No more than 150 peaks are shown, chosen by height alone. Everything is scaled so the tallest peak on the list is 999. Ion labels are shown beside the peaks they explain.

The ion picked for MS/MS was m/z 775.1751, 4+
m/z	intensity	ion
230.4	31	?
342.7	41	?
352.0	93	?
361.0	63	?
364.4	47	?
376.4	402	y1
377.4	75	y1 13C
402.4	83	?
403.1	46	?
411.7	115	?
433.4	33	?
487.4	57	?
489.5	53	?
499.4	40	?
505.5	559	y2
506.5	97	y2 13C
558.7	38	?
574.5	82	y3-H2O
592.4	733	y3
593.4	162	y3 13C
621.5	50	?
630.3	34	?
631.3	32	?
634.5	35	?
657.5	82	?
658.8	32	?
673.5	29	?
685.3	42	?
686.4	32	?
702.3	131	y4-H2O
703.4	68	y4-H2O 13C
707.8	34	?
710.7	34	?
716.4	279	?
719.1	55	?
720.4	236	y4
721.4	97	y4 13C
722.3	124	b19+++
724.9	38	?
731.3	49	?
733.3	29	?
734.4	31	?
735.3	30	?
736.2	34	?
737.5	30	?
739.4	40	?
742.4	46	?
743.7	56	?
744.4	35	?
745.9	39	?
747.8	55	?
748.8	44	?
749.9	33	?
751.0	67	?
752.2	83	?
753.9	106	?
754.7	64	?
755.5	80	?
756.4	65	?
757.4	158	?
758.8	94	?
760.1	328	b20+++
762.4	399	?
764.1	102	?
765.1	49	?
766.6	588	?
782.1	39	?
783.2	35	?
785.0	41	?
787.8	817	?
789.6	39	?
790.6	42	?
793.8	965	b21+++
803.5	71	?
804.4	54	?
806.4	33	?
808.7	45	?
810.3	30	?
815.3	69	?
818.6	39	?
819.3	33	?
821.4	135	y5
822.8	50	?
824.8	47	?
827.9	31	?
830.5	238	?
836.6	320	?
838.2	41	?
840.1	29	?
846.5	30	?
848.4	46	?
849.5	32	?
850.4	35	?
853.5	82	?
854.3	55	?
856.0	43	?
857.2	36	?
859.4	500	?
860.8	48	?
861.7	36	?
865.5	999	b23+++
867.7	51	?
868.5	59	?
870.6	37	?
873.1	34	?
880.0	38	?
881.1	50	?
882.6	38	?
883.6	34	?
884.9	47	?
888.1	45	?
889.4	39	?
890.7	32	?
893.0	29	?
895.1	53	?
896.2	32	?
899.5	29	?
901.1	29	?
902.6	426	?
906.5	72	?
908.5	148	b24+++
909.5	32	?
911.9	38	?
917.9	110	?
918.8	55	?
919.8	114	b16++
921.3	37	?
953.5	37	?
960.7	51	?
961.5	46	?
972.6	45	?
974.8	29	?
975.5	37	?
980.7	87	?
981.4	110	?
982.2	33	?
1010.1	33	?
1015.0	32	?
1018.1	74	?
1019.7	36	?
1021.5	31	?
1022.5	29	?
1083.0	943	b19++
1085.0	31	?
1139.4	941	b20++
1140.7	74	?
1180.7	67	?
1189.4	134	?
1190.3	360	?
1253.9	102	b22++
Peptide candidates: {"ISVVVETVYTHVLHPYPTQITQSEK[TMT6plex]": "99%"}
PTMs: a TMT 6/10/11-plex tag on K25; Formula: C139[13C]4H226N33[15N]O42; Explained intensity: 43%; Backbone bonds with an ion: 7 of 24; From protein: Dolichyl-diphosphooligosaccharide--protein glycosyltransferase subunit 1 (Rpn1, Q91YQ5); Neutral mass: 3096.671 Da; Order taken from the database: I1-Y16, P17-Q19

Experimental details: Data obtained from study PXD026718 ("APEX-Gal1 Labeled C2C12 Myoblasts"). The sample was taken from Mus musculus. Protease: trypsin. Acquisition details: instrument Orbitrap Fusion, fragmentation CID. Fragment masses are of low resolution, good to about 0.5 m/z.